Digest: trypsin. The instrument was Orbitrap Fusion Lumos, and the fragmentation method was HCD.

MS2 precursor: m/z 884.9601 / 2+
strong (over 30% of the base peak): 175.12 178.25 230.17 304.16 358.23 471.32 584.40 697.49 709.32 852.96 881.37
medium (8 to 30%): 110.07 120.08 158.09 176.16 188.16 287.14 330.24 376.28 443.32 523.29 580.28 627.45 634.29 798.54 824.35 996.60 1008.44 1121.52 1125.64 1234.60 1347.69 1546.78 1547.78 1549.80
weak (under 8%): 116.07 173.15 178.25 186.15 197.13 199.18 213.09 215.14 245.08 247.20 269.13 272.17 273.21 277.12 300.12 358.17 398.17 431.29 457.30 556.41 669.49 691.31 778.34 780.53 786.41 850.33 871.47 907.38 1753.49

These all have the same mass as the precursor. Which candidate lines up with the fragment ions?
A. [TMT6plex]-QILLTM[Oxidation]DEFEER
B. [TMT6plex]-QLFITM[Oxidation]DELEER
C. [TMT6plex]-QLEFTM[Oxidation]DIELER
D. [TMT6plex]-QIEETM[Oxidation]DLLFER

Answer: A

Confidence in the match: very high, 99%
Ion assignments: 175.12 is y1 | 304.16 is y2 | 580.28 is y4 | 709.32 is y5 | 824.35 is y6 | 358.23 is b1 | 471.32 is b2 | 584.40 is b3 | 697.49 is b4 | 798.54 is b5 | 158.09 is y1-NH3 | 287.14 is y2-NH3 | 691.31 is y5-H2O | 907.38 is y7-CH4SO | 1008.44 is y8-CH4SO | 1121.52 is y9-CH4SO | 1234.60 is y10-CH4SO | 1347.69 is y11-CH4SO | 780.53 is b5-H2O | 996.60 is b7-CH4SO | 1125.64 is b8-CH4SO | 330.24 is a1 | 443.32 is a2 | 556.41 is a3 | 852.96 is precursor-CH4SO++ | 197.13 is internal LT-H2O | 215.14 is internal LT | 245.08 is internal DE | 277.12 is internal EF | 120.08 is F immonium | 230.17 is tag ion